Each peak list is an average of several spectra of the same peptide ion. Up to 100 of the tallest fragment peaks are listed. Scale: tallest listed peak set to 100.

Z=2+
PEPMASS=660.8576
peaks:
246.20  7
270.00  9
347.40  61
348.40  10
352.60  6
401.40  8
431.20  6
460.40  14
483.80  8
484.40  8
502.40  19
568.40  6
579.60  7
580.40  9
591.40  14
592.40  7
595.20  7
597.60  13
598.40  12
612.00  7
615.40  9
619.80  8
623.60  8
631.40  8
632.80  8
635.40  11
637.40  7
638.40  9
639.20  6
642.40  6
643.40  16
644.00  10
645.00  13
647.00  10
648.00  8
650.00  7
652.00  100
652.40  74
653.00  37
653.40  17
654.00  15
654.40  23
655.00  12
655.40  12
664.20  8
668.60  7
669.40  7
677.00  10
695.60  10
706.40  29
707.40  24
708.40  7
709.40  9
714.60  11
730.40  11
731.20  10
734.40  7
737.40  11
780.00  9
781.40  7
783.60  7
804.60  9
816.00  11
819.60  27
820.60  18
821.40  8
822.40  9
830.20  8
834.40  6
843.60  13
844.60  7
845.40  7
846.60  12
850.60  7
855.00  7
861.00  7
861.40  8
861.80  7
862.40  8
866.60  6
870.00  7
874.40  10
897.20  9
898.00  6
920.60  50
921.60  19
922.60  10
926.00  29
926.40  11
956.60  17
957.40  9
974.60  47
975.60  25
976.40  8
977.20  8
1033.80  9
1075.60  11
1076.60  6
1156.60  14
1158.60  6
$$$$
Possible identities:
1. GTELTLDMLTVK, probability 0.99
Modifications: none
Formula: C57H101N13O20S
Theoretical neutral mass: 1319.7007 Da
Bonds covered: 8 of 11
Annotation:
ion	m/z
y2	246.20
y3	347.40
b4 or y7-H2O^2	401.40
y4	460.40
b5-H2O	484.40
b5	502.40
y5	591.40
y5 iso1	592.40
b6	615.40
prec-H2O^2	652.00
y6	706.40
b7	730.40
y7	819.60
y7 iso1	820.60
b8	861.40
y8	920.60
y8 iso1	921.60
b9-H2O	956.60
b9-H2O iso1	957.40
b9	974.60
b9 iso1	975.60
y9	1033.80
b10	1075.60
b10 iso1	1076.60
b11-H2O	1156.60

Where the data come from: The sample was taken from Danio rerio. Fragmentation was done with CID. Fragment m/z values are accurate only to about 0.5.